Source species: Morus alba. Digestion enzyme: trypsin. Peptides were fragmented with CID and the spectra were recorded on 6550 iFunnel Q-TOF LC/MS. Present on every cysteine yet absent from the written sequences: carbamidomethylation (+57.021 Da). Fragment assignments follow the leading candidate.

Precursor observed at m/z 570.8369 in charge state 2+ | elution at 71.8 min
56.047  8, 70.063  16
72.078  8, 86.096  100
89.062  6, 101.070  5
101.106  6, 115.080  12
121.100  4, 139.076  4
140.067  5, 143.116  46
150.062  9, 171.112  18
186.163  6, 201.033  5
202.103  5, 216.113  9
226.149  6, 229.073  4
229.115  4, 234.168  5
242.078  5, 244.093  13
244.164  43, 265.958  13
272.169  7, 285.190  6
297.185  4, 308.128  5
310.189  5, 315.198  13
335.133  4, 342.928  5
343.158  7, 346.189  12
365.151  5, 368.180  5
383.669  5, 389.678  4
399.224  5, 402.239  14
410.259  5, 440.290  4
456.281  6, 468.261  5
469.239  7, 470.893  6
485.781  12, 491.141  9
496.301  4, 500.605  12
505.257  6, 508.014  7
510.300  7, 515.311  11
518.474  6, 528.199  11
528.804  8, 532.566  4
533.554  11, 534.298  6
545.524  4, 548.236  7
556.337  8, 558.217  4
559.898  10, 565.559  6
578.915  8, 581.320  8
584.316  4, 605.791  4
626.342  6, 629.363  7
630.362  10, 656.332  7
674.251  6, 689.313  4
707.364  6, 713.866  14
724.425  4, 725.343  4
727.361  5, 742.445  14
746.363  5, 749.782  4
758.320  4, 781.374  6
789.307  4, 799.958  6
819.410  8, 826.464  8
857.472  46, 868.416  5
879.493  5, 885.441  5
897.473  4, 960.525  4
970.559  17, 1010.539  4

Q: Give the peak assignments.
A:
244.164  y2 +PK
315.198  y3 +A
402.239  y4 +S
515.311  y5 +I
629.363  y6 +N
742.445  y7 +L
857.472  y8 +D
970.559  y9 +I
485.781  y9²⁺
171.112  b2 +GL
399.224  b4 +ID
626.342  b6 +LN
826.464  b8 +IS
724.425  y7-H2O
879.493  b9-H2O
143.116  a2
70.063  Imm-P
86.096  Imm-L/I
101.106  Imm-K

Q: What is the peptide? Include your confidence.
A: GLIDLNISAPK (99%)

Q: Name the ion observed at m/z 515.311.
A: Peak m/z 515.311 -> y5: the last 5 residues (ISAPK), charge 1+.

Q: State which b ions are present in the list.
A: b2, b4, b6 and b8.

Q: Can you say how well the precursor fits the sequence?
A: The theoretical m/z is 570.8348, which gives an error of +3.7 ppm.

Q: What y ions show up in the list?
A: y2, y3, y4, y5, y6, y7, y8 and y9.